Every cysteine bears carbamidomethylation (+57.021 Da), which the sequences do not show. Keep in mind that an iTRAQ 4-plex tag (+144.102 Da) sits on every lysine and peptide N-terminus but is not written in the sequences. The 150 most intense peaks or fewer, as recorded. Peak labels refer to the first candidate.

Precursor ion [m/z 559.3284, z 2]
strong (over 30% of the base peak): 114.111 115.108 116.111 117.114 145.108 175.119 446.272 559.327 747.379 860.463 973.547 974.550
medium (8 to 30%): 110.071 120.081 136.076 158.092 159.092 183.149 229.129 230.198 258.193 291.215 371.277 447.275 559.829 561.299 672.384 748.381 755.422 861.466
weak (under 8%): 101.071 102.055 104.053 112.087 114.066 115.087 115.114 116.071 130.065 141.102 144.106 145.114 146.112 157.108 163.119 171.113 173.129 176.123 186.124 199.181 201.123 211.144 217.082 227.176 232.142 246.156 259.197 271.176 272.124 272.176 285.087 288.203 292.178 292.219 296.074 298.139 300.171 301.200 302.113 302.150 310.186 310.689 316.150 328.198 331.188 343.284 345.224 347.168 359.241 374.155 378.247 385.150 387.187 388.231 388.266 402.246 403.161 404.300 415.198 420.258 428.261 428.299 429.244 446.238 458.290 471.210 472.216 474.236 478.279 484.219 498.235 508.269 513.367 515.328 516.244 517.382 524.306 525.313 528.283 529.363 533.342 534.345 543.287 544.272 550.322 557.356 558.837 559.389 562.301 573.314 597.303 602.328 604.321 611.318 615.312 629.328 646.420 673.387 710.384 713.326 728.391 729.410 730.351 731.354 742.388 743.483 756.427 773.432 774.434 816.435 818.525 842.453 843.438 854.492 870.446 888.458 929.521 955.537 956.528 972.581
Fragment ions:
y7+	860.463
y4+	446.272
tag reporter	116.111
tag reporter	115.108
tag reporter	117.114
tag reporter	114.111
y6+	747.379
precursor++	559.327
y1+	175.119
cleaved tag	145.108
b1+	258.193
y5+	561.299
y7+ M+1	861.466
b4+	672.384
a1+	230.198
precursor++ M+1	559.829
b2+	371.277
y2-NH3+	229.129
y6+ M+1	748.381
y1-NH3+	158.092
immonium W	159.092
b5-H2O+	755.422
y4+ M+1	447.275
b5+	773.432
internal WDT	403.161
y2+	246.156
y3+	345.224
internal LWD	415.198
a3+	529.363
internal DTV-H2O	298.139
internal WDT-H2O	385.150
internal WD	302.113
b3+	557.356
internal LWDT	516.244
y6-NH3+	730.351
internal LW	300.171
b4+ M+1	673.387
y5-NH3+	544.272
y5+ M+1	562.301
y3-NH3+	328.198
internal TV	201.123
internal TV-CO	173.129
tag reporter	115.114
y7-H2O+	842.453
y4-NH3+	429.244
y7-NH3+	843.438
y4-H2O+	428.261
immonium R-NH3	112.087
internal DTVA	387.187
b5-H2O+ M+1	756.427
y1+ M+1	176.123
a2+	343.284
internal LW-CO	272.176
b6-H2O+	854.492
y1-H2O+	157.108
internal DTV	316.150
y5-H2O+	543.287
b5+ M+1	774.434
precursor-H2O++	550.322
internal DT	217.082
y6-NH3+ M+1	731.354
internal VA	171.113
b1+ M+1	259.197
cleaved tag M+1	146.112
Match: LLWDTVAR
Estimated probability: 99%
PTMs: only the fixed ones | Formula: C49[13C]3H84N13[15N]O13 | Precursor error: +0.8 ppm | Explained intensity: 71% | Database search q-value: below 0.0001 | Precursor neutral mass: 1116.642 Da

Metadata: Sampled organism(s): Mus musculus. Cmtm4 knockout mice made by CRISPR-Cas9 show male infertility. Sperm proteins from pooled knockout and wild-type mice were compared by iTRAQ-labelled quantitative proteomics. Sample details: material: sperm; itraq mix: Cmtm4 knockout and wild type. The digest was prepared with trypsin. Instrument: Q Exactive.